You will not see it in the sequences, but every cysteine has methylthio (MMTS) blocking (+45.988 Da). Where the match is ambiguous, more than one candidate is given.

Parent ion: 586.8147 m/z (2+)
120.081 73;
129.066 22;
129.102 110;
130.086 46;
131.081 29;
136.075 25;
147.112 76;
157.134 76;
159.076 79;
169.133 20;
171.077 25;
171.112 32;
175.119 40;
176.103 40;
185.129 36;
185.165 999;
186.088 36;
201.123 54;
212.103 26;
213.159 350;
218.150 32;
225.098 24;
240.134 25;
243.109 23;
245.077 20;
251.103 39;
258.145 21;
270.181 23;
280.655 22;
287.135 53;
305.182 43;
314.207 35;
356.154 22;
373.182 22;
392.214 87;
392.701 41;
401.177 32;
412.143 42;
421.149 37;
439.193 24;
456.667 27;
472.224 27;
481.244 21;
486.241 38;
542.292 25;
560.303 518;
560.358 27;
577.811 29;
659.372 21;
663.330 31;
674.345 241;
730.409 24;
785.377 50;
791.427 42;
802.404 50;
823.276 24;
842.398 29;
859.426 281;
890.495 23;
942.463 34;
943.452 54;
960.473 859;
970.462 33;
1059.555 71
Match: LVTGQNPASSAK, 0.99
Modifications: none; Mass error: -4.1 ppm; Explained intensity: 81%; Bonds covered: 9 of 11; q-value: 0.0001; Protein: DJ-1/PfpI domain-containing protein (AXG93_2841s1030, A0A176WR29); Observed mass: 1171.615 Da
Peak labels:
120.081 73 n/a;
129.066 22 n/a;
129.102 110 y1-H2O;
130.086 46 y1-NH3;
131.081 29 internal TG-CO;
136.075 25 n/a;
147.112 76 y1;
157.134 76 n/a;
159.076 79 internal TG;
169.133 20 n/a;
171.077 25 n/a;
171.112 32 n/a;
175.119 40 n/a;
176.103 40 n/a;
185.129 36 n/a;
185.165 999 a2;
186.088 36 internal GQ;
201.123 54 y2-NH3;
212.103 26 internal NP;
213.159 350 b2;
218.150 32 y2;
225.098 24 n/a;
240.134 25 internal VTG-H2O;
243.109 23 internal QN;
245.077 20 n/a;
251.103 39 n/a;
258.145 21 internal VTG;
270.181 23 n/a;
280.655 22 y6++;
287.135 53 internal TGQ;
305.182 43 y3;
314.207 35 b3;
356.154 22 n/a;
373.182 22 n/a;
392.214 87 y4;
392.701 41 y8-H2O++;
401.177 32 internal TGQN;
412.143 42 n/a;
421.149 37 n/a;
439.193 24 n/a;
456.667 27 n/a;
472.224 27 y10-NH3++;
481.244 21 n/a;
486.241 38 n/a;
542.292 25 y6-H2O;
560.303 518 y6;
560.358 27 n/a;
577.811 29 precursor-H2O++;
659.372 21 n/a;
663.330 31 n/a;
674.345 241 y7;
730.409 24 n/a;
785.377 50 y8-NH3;
791.427 42 n/a;
802.404 50 y8;
823.276 24 n/a;
842.398 29 y9-NH3;
859.426 281 y9;
890.495 23 n/a;
942.463 34 y10-H2O;
943.452 54 y10-NH3;
960.473 859 y10;
970.462 33 n/a;
1059.555 71 n/a

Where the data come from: The sample was obtained from Marchantia polymorpha. enzyme=trypsin. Instrument: Orbitrap Exploris 480; fragmentation: HCD.